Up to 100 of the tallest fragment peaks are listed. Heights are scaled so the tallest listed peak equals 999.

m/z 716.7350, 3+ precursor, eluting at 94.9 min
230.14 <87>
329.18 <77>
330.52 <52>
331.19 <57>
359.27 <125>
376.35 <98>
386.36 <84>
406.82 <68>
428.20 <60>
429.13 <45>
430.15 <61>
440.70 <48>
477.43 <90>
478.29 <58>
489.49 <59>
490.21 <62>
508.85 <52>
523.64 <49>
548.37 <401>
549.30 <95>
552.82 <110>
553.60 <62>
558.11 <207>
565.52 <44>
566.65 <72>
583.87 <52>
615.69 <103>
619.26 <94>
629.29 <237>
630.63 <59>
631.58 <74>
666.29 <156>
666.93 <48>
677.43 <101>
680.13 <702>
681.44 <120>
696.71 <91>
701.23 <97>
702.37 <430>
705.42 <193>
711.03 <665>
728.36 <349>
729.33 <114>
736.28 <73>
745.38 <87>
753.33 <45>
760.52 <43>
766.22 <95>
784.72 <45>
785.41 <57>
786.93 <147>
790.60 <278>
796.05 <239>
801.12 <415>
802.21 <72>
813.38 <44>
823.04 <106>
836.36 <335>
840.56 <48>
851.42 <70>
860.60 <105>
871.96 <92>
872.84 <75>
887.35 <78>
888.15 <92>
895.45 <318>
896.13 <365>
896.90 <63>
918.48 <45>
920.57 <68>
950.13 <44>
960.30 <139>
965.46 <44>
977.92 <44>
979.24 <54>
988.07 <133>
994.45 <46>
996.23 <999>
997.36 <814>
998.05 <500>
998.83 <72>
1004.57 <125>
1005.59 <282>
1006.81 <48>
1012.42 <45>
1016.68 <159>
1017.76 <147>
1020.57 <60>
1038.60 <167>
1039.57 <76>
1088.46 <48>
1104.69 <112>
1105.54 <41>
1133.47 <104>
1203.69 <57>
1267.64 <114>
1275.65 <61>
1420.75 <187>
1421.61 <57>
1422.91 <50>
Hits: no peptide assigned

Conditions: The sample is from Homo sapiens. The sample: fraction: 18. Proteins were digested with trypsin. These are CID spectra acquired on Orbitrap Fusion Lumos. MS2 resolution: low (0.5 m/z tolerance).